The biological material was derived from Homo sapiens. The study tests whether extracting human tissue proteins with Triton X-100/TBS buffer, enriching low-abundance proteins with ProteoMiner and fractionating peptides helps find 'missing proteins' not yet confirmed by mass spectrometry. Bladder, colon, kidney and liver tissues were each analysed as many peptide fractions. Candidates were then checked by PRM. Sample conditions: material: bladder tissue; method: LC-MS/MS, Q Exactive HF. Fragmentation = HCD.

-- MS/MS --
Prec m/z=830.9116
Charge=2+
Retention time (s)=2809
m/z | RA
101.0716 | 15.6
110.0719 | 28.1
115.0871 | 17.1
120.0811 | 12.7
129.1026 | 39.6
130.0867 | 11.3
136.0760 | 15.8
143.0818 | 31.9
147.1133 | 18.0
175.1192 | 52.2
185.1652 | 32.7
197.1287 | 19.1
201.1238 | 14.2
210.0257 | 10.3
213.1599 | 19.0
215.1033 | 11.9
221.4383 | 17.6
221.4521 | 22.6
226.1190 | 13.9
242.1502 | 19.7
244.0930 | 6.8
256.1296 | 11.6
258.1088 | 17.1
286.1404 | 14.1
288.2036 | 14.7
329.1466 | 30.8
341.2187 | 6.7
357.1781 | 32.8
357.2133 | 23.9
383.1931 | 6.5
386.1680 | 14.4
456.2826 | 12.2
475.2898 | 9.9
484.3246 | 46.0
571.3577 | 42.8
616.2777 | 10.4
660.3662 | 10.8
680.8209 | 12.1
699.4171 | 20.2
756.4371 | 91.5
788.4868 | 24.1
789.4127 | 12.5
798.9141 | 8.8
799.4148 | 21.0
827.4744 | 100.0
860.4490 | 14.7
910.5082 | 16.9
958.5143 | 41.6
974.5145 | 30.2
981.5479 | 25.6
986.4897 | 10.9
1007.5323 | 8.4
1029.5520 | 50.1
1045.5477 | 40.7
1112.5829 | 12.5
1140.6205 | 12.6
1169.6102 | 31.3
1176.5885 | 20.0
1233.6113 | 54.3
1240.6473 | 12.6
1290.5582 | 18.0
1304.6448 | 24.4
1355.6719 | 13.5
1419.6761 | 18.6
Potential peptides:
1. AAVDAGMAM(+15.99)AGQSPVLR: moderate, 80%
2. AAVDAGM(+15.99)AMAGQSPVLR: very low, 15%
Neutral mass: 1659.809 Da
Peak identities for the first candidate: y1 (175.1192), y2 (288.2036), y4 (484.3246), y5 (571.3577), y6 (699.4171), y7 (756.4371), y8 (827.4744), y9 (974.5145), y10 (1045.5477), y11 (1176.5885), y12 (1233.6113), y13 (1304.6448), y14 (1419.6761), b2 (143.0818), b3 (242.1502), b4 (357.1781), b7 (616.2777), y9-64 (910.5082), y10-64 (981.5479), y11-64 (1112.5829), y12-64 (1169.6102), y13-64 (1240.6473), y14-64 (1355.6719), a2 (115.0871), p-64(2+) (798.9141), internal VL-28 (185.1652), internal PV (197.1287), internal VL (213.1599), internal VD (215.1033), internal DAG (244.0930), internal AVD (286.1404), imm(Q) (101.0716)